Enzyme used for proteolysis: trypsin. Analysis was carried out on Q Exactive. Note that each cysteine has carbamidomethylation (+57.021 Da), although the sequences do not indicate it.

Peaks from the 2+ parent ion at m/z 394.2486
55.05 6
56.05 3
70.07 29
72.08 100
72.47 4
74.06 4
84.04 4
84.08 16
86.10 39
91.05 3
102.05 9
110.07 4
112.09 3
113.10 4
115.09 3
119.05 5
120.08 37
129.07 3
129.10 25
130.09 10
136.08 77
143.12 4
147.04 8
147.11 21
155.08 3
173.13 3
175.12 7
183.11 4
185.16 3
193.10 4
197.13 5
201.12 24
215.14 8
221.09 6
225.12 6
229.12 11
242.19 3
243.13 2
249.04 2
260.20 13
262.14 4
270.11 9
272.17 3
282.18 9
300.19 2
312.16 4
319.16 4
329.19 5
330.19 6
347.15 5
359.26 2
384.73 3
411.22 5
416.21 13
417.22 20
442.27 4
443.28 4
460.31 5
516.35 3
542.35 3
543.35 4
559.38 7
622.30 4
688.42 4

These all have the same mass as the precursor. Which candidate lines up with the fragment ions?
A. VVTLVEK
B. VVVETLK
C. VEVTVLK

VEVTVLK, labeled C. A count of matched b and y ions gives 3 for A, 3 for B and 7 for C.

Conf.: 99%
Explained peaks:
immonium V	72.08
immonium T	74.06
immonium E-H2O	84.04
immonium K-NH3	84.08
immonium L/I	86.10
immonium E	102.05
y1-H2O+	129.10
y1-NH3+	130.09
y1+	147.11
a2+	201.12
b2+	229.12
y2-H2O+	242.19
y2+	260.20
a3+	300.19
y3+	359.26
b4-H2O+	411.22
y4-NH3+	443.28
y4+	460.31
y5-NH3+	542.35
y5+	559.38
y6+	688.42